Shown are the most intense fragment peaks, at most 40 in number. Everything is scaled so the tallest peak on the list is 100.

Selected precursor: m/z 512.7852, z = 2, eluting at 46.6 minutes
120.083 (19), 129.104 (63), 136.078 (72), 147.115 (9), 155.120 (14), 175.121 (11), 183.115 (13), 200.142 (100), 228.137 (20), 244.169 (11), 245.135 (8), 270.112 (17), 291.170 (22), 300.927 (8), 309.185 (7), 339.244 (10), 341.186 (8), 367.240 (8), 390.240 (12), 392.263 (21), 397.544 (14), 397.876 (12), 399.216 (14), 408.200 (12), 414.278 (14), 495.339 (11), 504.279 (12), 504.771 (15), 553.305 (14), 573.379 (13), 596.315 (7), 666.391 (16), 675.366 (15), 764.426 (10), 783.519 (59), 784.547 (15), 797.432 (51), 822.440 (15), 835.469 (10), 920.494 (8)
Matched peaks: y1+ at 147.115; y3+ at 291.170; y4+ at 390.240; y5+ at 553.305; y6+ at 666.391; y7+ at 797.432; y7++ at 399.216; b2+ at 228.137; y1-H2O+ at 129.104; a2+ at 200.142; int. IM at 245.135; int. MLY at 408.200; immonium Y at 136.078
Best candidate: NIMLYVSGK
Chance of being right: 0.99
Modifications: none; Molecular formula: C46H77N11O13S; Calculated mass: 1023.5423 Da; Error: +13.2 ppm; Species: Carnobacterium maltaromaticum

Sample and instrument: Cleaved with trypsin. Instrument = Q Exactive HF-X; fragmentation = HCD.